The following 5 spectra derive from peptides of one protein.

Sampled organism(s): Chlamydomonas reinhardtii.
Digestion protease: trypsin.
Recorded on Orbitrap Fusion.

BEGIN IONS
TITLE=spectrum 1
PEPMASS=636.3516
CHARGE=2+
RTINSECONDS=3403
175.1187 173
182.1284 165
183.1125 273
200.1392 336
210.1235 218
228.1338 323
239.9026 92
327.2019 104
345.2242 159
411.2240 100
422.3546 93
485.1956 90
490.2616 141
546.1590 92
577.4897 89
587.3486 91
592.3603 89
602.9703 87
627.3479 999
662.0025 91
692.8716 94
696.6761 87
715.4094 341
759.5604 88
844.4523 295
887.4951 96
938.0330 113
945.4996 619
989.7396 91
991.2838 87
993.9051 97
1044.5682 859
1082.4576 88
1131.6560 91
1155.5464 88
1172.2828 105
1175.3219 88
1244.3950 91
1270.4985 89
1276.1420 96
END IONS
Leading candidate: QVVTEQELVAR
Confidence: firm
Close rivals: none
Matched peaks: 175.1187 -> y1; 345.2242 -> y3; 587.3486 -> y5; 715.4094 -> y6; 844.4523 -> y7; 945.4996 -> y8; 1044.5682 -> y9; 228.1338 -> b2; 327.2019 -> b3; 210.1235 -> b2-H2O; 411.2240 -> b4-NH3; 200.1392 -> a2; 627.3479 -> prec-H2O 2+

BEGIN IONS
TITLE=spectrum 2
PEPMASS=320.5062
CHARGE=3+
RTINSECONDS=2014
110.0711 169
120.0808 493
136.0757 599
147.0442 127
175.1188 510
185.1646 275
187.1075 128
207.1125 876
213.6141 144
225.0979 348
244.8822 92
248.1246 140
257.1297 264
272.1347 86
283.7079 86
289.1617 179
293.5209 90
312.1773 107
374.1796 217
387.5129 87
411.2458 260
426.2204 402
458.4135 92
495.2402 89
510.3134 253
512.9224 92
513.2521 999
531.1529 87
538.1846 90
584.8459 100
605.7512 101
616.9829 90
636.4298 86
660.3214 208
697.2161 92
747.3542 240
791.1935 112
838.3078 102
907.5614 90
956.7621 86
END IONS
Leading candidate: LVSFSHNR
Confidence: firm
Close rivals: none
Matched peaks: 175.1188 -> y1; 289.1617 -> y2; 426.2204 -> y3; 213.6141 -> y3 2+; 513.2521 -> y4; 257.1297 -> y4 2+; 660.3214 -> y5; 747.3542 -> y6; 374.1796 -> y6 2+; 272.1347 -> y2-NH3; 495.2402 -> y4-H2O; 248.1246 -> y4-H2O 2+; 185.1646 -> a2; 187.1075 -> internal VS; 225.0979 -> internal SH; 110.0711 -> immonium H; 120.0808 -> immonium F

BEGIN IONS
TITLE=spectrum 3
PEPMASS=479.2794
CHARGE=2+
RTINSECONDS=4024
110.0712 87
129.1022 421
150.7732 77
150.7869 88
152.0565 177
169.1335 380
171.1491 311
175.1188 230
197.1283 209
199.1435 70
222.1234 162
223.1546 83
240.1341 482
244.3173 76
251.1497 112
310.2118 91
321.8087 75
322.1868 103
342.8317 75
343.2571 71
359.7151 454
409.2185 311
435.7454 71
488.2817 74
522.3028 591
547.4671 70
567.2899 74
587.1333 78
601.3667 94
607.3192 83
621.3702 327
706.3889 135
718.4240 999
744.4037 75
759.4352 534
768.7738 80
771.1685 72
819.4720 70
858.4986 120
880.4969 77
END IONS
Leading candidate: [-17.0265]-QKPVISFR
Confidence: firm
Close rivals: none
Matched peaks: 175.1188 -> y1; 322.1868 -> y2; 409.2185 -> y3; 522.3028 -> y4; 621.3702 -> y5; 718.4240 -> y6; 359.7151 -> y6 2+; 240.1341 -> b2; 222.1234 -> b2-H2O; 169.1335 -> internal PV-CO; 197.1283 -> internal PV; 310.2118 -> internal PVI

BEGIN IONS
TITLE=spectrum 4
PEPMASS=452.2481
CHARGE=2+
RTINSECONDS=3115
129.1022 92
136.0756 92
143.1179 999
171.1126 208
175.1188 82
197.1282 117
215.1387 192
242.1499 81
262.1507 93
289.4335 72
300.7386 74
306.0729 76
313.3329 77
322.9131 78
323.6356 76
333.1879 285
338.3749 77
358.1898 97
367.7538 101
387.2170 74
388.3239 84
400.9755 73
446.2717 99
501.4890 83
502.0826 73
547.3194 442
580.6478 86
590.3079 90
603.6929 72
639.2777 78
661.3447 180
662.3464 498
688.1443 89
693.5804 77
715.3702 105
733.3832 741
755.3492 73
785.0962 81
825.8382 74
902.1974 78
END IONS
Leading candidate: GLADTLASR
Confidence: firm
Close rivals: none
Matched peaks: 175.1188 -> y1; 262.1507 -> y2; 333.1879 -> y3; 446.2717 -> y4; 547.3194 -> y5; 662.3464 -> y6; 733.3832 -> y7; 171.1126 -> b2; 242.1499 -> b3; 715.3702 -> y7-H2O; 358.1898 -> y7-H2O 2+; 143.1179 -> a2; 197.1282 -> internal TL-H2O; 215.1387 -> internal TL

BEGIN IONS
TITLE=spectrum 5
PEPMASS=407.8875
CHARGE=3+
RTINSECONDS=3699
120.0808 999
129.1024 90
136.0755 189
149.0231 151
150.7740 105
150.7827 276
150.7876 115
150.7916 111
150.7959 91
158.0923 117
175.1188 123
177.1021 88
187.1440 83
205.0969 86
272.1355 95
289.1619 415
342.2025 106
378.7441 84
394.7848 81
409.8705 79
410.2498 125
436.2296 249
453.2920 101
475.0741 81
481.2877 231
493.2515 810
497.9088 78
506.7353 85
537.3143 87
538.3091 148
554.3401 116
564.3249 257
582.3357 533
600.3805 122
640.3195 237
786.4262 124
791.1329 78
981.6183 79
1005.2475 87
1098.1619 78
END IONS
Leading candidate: RPVGATFGFGGR
Confidence: firm
Close rivals: none
Matched peaks: 175.1188 -> y1; 289.1619 -> y3; 436.2296 -> y4; 493.2515 -> y5; 640.3195 -> y6; 410.2498 -> b4; 481.2877 -> b5; 582.3357 -> b6; 786.4262 -> b8; 158.0923 -> y1-NH3; 272.1355 -> y3-NH3; 564.3249 -> b6-H2O; 453.2920 -> a5; 554.3401 -> a6; 177.1021 -> internal FG-CO; 205.0969 -> internal FG; 120.0808 -> immonium F

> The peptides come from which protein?
Uncharacterized protein (CHLRE_12g522450v5, A8J5T5).

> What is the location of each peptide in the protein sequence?
QKPVISFR (212-219), RPVGATFGFGGR (381-392), LVSFSHNR (393-400), QVVTEQELVAR (423-433), GLADTLASR (730-738).

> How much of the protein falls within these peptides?
The protein has 1313 residues and they cover 48 of them (4%).